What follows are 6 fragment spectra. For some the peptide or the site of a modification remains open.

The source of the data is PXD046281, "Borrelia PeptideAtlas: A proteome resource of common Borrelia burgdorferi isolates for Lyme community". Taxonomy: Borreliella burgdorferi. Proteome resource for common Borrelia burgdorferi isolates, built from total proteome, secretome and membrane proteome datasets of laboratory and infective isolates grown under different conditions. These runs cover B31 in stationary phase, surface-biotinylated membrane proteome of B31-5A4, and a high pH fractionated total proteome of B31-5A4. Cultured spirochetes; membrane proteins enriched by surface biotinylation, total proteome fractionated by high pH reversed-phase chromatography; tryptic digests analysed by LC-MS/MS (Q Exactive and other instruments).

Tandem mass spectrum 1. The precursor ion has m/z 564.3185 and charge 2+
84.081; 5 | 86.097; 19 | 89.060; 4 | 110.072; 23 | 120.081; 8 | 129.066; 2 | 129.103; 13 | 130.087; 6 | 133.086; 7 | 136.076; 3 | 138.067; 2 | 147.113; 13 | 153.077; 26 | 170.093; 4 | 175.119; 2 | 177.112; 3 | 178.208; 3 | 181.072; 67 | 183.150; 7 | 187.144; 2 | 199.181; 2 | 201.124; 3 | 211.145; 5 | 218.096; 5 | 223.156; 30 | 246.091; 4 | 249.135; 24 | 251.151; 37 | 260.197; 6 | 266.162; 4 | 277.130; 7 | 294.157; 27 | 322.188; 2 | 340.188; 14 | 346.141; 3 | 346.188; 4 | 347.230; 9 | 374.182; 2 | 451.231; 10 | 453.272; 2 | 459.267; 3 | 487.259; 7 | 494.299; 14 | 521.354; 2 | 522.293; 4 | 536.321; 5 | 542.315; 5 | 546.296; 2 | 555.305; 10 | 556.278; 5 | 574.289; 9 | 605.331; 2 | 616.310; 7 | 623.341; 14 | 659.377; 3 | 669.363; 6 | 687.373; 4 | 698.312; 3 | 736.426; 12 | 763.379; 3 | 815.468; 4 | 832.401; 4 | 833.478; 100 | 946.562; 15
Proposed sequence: [Acetyl]-HLPIEFSLK selected as M+2
P(correct): 90%
Peak identities: 84.081 immonium K-NH3, 86.097 immonium L/I, 110.072 immonium H, 120.081 immonium F, 129.103 y1-H2O, 130.087 y1-NH3, 147.113 y1, 260.197 y2, 340.188 int PIE, 347.230 y3, 453.272 int LPIE, 487.259 int PIEF, 494.299 y4, 574.289 int PIEFS, 605.331 y5-H2O, 623.341 y5, 687.373 int PIEFSL, 736.426 y6, 815.468 y7-H2O, 833.478 y7, 946.562 y8

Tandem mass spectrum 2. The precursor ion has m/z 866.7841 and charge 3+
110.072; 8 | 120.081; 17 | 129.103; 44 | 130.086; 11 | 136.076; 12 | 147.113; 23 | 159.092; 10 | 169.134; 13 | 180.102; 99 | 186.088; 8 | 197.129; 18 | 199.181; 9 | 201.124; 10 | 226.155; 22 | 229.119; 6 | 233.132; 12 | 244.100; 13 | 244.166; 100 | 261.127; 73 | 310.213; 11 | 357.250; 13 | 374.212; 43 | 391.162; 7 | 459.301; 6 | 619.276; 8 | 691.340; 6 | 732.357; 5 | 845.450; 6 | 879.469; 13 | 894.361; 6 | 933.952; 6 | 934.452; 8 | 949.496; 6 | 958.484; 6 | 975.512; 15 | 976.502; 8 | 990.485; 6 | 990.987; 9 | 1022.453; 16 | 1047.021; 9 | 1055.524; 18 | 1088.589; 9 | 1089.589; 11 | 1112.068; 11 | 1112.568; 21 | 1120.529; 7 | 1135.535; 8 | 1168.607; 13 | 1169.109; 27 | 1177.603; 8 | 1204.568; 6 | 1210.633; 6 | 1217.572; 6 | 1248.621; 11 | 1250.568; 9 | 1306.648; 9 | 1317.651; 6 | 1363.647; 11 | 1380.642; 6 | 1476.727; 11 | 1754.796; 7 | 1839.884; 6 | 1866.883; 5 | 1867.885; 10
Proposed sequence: no confident match

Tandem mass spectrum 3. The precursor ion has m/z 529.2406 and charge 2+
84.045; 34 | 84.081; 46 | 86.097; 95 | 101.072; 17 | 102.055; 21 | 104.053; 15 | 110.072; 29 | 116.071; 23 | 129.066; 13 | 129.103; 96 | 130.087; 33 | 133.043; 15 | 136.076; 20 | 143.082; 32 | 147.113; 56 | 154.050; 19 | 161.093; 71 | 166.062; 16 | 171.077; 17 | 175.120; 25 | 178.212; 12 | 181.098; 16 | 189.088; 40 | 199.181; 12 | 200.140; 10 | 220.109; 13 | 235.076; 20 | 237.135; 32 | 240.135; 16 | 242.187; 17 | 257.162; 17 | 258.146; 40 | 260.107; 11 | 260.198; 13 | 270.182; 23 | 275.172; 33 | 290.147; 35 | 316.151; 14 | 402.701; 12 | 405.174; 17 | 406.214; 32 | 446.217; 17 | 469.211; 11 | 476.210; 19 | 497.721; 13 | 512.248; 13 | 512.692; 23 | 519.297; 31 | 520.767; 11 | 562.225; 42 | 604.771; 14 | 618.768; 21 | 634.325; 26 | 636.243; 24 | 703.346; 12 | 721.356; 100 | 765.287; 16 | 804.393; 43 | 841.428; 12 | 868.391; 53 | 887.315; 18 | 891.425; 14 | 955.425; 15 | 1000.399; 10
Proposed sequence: TSM[Oxidation]SDLMQK selected as M+1
P(correct): 99%
Peak identities: 84.045 immonium Q-NH3, 84.081 immonium K-NH3, 86.097 immonium L/I, 101.072 immonium Q, 104.053 immonium M, 129.103 y1-H2O, 130.087 y1-NH3, 147.113 y1, 161.093 a2, 171.077 b2-H2O, 189.088 b2, 235.076 int SM[Oxidation], 257.162 y2-H2O, 258.146 y2-NH3, 260.107 int MQ, 275.172 y2, 316.151 int SDL, 406.214 y3, 469.211 y8-H2O++, 519.297 y4, 634.325 y5, 703.346 y6-H2O, 721.356 y6, 804.393 y7-CH4SO, 868.391 y7, 891.425 y8-CH4SO, 955.425 y8

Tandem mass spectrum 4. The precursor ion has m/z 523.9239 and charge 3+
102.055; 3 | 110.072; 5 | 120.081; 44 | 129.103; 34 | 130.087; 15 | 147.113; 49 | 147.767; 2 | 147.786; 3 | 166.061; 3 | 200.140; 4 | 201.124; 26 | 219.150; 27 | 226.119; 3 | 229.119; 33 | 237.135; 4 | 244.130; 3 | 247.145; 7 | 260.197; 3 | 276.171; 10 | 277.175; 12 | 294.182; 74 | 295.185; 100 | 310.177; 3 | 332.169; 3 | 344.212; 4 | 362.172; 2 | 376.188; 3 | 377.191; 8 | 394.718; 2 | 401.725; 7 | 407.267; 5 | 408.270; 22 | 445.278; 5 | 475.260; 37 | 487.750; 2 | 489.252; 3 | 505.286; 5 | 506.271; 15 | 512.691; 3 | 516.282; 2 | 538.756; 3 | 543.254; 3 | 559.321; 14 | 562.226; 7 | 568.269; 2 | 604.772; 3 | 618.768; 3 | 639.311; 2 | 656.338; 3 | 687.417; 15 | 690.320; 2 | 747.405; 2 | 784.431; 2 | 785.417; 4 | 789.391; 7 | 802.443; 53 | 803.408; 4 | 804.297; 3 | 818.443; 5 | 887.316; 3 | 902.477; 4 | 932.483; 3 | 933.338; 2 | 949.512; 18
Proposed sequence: not identified

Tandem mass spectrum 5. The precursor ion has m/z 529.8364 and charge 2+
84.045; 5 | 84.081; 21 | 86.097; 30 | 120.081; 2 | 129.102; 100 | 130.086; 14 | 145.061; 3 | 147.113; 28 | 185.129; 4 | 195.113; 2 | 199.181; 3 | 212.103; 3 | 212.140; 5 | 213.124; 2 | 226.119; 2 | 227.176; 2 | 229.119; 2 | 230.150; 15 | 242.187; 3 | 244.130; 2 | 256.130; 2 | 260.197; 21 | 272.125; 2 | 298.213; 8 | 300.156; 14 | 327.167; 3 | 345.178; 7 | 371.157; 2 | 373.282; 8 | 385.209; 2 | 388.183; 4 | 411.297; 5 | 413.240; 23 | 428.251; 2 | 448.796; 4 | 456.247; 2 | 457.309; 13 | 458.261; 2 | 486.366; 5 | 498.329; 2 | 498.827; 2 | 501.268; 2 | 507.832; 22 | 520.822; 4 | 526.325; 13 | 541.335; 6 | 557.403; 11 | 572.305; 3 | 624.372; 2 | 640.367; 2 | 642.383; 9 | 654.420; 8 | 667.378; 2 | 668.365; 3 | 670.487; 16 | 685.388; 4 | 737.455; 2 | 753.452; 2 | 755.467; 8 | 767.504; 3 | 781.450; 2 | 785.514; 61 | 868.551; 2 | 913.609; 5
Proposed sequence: [Acetyl]-TKDLALIIK selected as M+2
P(correct): 90%
Peak identities: 84.081 immonium K-NH3, 86.097 immonium L/I, 129.102 y1-H2O, 130.086 y1-NH3, 147.113 y1, 242.187 y2-H2O, 260.197 y2, 298.213 int LAL, 300.156 int DLA, 373.282 y3, 411.297 int LALI, 413.240 int DLAL, 428.251 int KDLA, 448.796 y8-NH3++, 457.309 y8++, 486.366 y4, 557.403 y5, 670.487 y6, 767.504 y7-H2O, 785.514 y7, 913.609 y8

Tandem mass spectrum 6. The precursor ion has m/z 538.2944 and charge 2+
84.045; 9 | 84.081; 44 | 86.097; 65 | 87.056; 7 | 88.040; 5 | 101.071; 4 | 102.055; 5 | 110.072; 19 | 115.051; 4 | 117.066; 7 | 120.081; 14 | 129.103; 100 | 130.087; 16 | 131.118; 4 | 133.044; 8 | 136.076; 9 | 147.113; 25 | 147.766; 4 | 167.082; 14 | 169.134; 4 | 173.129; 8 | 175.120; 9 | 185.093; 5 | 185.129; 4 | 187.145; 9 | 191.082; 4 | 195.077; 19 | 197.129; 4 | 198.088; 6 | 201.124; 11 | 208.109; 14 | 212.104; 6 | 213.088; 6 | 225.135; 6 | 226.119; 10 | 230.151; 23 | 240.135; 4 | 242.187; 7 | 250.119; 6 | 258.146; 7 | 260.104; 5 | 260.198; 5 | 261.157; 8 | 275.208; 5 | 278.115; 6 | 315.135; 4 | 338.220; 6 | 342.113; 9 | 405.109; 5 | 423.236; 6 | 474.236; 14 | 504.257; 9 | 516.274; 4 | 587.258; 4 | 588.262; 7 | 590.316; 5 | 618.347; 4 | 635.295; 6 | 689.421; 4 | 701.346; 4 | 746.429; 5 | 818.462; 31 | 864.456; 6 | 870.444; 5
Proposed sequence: KEINN[Deamidated]TINK selected as M+1
P(correct): 80%
Lower-ranked matches: KEIN[Deamidated]NTINK selected as M+1 10%; KEINNTIN[Deamidated]K selected as M+1 5%
Positional isomers that this scan does not fully resolve.
Peak identities (first sequence): 84.045 immonium E-H2O, 84.081 immonium K-NH3, 86.097 immonium L/I, 87.056 immonium N, 102.055 immonium E, 129.103 y1-H2O, 130.087 y1-NH3, 147.113 y1, 230.151 a2, 240.135 b2-H2O, 258.146 b2, 261.157 y2, 590.316 y5, 701.346 b6